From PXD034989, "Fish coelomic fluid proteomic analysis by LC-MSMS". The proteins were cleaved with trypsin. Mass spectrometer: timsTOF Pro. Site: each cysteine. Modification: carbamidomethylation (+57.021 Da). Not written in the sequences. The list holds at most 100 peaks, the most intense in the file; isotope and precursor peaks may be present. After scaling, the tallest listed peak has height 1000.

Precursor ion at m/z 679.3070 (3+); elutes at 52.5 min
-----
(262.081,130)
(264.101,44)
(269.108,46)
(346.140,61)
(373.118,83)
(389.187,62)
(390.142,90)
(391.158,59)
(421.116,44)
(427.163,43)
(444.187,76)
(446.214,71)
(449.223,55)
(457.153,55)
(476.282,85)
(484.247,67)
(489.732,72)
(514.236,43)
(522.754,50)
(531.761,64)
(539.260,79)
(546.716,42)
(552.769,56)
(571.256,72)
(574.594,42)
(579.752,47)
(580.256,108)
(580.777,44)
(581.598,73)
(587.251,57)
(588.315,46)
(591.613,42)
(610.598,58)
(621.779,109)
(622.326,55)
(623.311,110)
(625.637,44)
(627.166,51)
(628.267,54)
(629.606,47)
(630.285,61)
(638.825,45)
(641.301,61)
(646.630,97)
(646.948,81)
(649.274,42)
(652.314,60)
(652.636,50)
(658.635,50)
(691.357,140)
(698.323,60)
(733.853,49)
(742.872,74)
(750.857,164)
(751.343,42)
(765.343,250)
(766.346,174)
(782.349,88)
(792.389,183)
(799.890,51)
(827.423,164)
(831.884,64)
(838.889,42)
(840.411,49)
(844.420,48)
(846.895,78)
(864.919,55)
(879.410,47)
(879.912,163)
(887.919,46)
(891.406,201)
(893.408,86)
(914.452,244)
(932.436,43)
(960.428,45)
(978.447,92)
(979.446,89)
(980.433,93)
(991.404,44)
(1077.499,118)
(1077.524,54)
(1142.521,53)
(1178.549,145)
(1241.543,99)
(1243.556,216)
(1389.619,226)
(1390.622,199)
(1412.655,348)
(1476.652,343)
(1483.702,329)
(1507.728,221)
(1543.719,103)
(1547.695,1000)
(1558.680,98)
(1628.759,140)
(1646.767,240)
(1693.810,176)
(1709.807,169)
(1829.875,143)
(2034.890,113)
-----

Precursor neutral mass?
In daltons, 2034.899, from (m/z − 1.00728) × 3.

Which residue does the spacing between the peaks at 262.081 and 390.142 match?
The residue matching the gap of 128.061 is glutamine (Q), residue mass 128.059.

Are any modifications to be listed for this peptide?
Yes. Present: oxidation on M2 and oxidation on M13.

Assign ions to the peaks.
b2 at 262.081, b3-NH3 at 373.118, b3 at 390.142, y7++ at 446.214, y4 at 476.282, y8++ at 489.732, y9-CH4SO++ at 539.260, y9++ at 571.256, y10++ at 621.779, y5 at 623.311, y13-H2O++ at 765.343, y15-NH3++ at 879.410, y15++ at 887.919, y7 at 891.406, y8-CH4SO at 914.452, y8-H2O at 960.428, y8 at 978.447, y8 iso1 at 979.446, y10-CH4SO at 1178.549, y11 at 1389.619, y11 iso1 at 1390.622, y12-CH4SO at 1412.655, y12 at 1476.652, y13 at 1547.695, y14-H2O at 1628.759, y14 at 1646.767

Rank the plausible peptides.
NM[Oxidation]QVASFTYSHMM[Oxidation]SLTR - strong, 90% / NM[Oxidation]QVASFTYSHM[Oxidation]MSLTR - very weak, 5%

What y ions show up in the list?
y4, y5, y7, y8, y9, y10, y11, y12, y13, y14 and y15.

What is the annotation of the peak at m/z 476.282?
That's y4 at m/z 476.282, in other words the last 4 residues (SLTR), charge 1+.